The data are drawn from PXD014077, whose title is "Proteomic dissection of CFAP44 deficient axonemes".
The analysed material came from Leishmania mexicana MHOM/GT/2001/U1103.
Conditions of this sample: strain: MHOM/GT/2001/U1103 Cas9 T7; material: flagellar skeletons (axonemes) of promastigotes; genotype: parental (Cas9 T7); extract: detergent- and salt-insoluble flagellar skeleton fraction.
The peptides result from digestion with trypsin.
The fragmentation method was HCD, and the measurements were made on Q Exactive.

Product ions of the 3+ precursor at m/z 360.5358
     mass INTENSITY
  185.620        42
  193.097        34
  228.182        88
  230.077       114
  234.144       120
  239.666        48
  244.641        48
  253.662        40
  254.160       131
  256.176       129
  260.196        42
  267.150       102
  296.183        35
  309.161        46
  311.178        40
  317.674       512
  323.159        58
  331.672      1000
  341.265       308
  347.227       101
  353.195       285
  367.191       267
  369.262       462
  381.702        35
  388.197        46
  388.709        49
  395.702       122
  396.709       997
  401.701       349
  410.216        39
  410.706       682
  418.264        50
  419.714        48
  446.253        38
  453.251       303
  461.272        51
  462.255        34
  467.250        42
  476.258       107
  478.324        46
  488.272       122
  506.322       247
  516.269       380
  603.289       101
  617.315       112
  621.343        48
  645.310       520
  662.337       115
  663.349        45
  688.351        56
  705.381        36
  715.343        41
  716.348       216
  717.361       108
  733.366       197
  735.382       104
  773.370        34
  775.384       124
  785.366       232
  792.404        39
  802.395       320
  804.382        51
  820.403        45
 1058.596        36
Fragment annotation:
b5²⁺ 331.672
b7²⁺ 410.706
b5-NH3 645.310
b4-NH3 516.269
b7-H2O²⁺ 401.701
b7-H2O 802.395
y8-H2O²⁺ 453.251
b6²⁺ 367.191
b6-NH3 716.348
b6 733.366
b5 662.337
b4²⁺ 267.150
y3 347.227
b5-NH3²⁺ 323.159
y4 418.264
b7 820.403
b3²⁺ 185.620
b8²⁺ 467.250
y2 260.196
a6 705.381
b2-NH3 296.183
y8²⁺ 462.255
Rank 1: RRGYEASLK
Chance of being right: 99%
Other contenders: nothing close
Mods: none
Theoretical neutral mass: 1078.5883 Da
Precursor error: -2.6 ppm
Explained intensity: 47%
Cleavages seen: 7 of 8
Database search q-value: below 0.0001
Protein: Uncharacterized protein (LMXM_22_0730, E9AVQ7)
Species: Leishmania mexicana
Order taken from the database: R2-G3